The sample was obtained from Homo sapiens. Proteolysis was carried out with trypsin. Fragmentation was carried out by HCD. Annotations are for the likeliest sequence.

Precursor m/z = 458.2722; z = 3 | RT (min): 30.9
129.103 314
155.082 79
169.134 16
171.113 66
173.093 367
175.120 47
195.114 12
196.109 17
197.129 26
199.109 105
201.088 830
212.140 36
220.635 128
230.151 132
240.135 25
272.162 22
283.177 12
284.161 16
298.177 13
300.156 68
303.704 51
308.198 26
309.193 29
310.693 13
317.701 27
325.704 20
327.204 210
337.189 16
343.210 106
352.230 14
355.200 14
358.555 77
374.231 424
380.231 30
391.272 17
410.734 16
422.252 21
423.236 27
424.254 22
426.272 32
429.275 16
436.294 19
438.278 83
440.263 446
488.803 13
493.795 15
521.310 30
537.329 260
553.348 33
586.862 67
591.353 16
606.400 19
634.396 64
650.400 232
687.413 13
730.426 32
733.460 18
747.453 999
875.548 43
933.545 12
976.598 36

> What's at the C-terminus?
It is arginine (R).

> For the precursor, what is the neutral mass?
A neutral mass of 1371.795 Da follows from (m/z − 1.00728) × 3.

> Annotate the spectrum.
y1	175.120
y3	343.210
y4	440.263
y4 2+	220.635
y5	553.348
y6	650.400
y6 2+	325.704
y7	747.453
y7 2+	374.231
y8	875.548
y8 2+	438.278
y9	976.598
y9 2+	488.803
y10 2+	537.329
y10 3+	358.555
y11 2+	586.862
b2	201.088
b3	300.156
b8 2+	410.734
b9	933.545
y4-H2O	422.252
y4-NH3	423.236
y7-NH3	730.426
a2	173.093
a3	272.162
VP-CO internal	169.134
PT-CO internal	171.113
PP internal	195.114
VP internal	197.129
PT internal	199.109
TK-H2O internal	212.140
TK internal	230.151
VPT internal	298.177
PPL internal	308.198
PTK-H2O internal	309.193
PTK internal	327.204
PTKP internal	424.254
VPTK internal	426.272
KPPL internal	436.294
PTKPP internal	521.310
PTKPPL internal	634.396

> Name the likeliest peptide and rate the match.
AEVPTKPPLPPAR
Match probability: 0.99